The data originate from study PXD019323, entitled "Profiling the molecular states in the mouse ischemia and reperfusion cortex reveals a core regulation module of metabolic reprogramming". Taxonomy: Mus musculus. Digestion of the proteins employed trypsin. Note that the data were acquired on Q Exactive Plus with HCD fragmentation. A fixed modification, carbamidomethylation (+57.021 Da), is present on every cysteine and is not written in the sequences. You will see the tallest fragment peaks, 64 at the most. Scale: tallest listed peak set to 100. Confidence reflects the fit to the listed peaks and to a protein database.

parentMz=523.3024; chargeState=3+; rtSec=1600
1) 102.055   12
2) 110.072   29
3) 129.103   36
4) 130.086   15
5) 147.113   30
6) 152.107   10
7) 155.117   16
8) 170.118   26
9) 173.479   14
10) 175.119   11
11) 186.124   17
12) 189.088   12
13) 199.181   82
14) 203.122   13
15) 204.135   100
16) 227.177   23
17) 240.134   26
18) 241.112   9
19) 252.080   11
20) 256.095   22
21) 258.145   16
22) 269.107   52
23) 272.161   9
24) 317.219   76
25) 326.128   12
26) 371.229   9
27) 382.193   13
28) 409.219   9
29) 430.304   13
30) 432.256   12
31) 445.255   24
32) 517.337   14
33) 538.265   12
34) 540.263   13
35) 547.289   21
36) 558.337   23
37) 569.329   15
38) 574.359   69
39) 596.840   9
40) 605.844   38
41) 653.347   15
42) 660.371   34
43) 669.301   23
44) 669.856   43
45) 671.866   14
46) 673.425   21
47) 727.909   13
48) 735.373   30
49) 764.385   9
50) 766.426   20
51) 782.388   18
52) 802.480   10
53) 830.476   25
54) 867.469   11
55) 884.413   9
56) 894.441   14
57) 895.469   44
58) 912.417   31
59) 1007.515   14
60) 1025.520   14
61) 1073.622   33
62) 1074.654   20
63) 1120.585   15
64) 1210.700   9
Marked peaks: 147.11 -> y(1) +K; 204.14 -> y(2) +G; 317.22 -> y(3) +I; 430.30 -> y(4) +I; 517.34 -> y(5) +S; 574.36 -> y(6) +G; 673.43 -> y(7) +V; 802.48 -> y(8) +E; 1073.62 -> y(10) +GK[+86.0368]; 1210.70 -> y(11) +H; 605.84 -> y(11)(2+); 727.91 -> y(13)(2+) +LM; 227.18 -> b(2) +LL; 766.43 -> b(6); 895.47 -> b(7) +E; 129.10 -> y(1)-H2O; 130.09 -> y(1)-NH3; 186.12 -> y(2)-H2O; 596.84 -> y(11)-H2O(2+); 1120.59 -> b(10)-H2O; 199.18 -> a(2); 240.13 -> GSI-H2O internal; 241.11 -> MH-CO internal; 258.15 -> GSI internal; 269.11 -> MH internal; 272.16 -> GK[+86.0368] internal; 326.13 -> MHG internal; 371.23 -> GSII internal; 382.19 -> LMH internal; 409.22 -> HGK[+86.0368] internal; 538.27 -> HGK[+86.0368]E internal; 540.26 -> MHGK[+86.0368] internal; 102.06 -> immonium E; 110.07 -> immonium H
Candidates, best first:
* LLMHGK[+86.0368]EVGSIIGK, fairly confident, 90%
Molecular formula: C70H122N18O20S; Theoretical neutral mass: 1566.8803 Da; Mass error: +3.2 ppm; Matched intensity: 62%; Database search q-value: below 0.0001; Neutral mass: 1566.885 Da